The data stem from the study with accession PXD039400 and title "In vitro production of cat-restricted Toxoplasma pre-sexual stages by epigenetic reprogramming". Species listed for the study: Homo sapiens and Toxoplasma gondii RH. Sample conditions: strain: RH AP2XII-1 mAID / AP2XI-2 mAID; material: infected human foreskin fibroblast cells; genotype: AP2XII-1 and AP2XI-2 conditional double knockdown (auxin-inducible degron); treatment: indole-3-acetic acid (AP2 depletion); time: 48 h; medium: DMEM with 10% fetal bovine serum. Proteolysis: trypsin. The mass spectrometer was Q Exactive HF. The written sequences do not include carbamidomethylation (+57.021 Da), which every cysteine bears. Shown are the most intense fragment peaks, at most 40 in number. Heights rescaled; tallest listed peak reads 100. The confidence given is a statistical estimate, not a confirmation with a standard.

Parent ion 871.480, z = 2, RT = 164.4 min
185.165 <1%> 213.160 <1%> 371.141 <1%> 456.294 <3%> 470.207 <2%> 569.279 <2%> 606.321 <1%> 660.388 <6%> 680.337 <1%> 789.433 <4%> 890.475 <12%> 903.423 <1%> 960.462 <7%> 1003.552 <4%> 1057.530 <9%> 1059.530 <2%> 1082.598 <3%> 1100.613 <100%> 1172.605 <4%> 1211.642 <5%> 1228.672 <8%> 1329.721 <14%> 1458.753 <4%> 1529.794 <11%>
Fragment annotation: 185.165 -> a2 | 213.160 -> b2 | 456.294 -> y4 | 606.321 -> y11-NH3++ | 660.388 -> y6 | 789.433 -> y7 | 890.475 -> y8 | 1003.552 -> y9 | 1082.598 -> y10-H2O | 1100.613 -> y10 | 1211.642 -> y11-NH3 | 1228.672 -> y11 | 1329.721 -> y12 | 1458.753 -> y13 | 1529.794 -> y14
Candidate: LVAETQPITEGFPALR
Match probability: 0.99
Modified residues: none
Theoretical neutral mass: 1740.9410 Da
Share of listed intensity explained: 86%
Backbone bonds with an ion: 10 of 15
Species: Toxoplasma gondii
Measured neutral mass: 1740.945 Da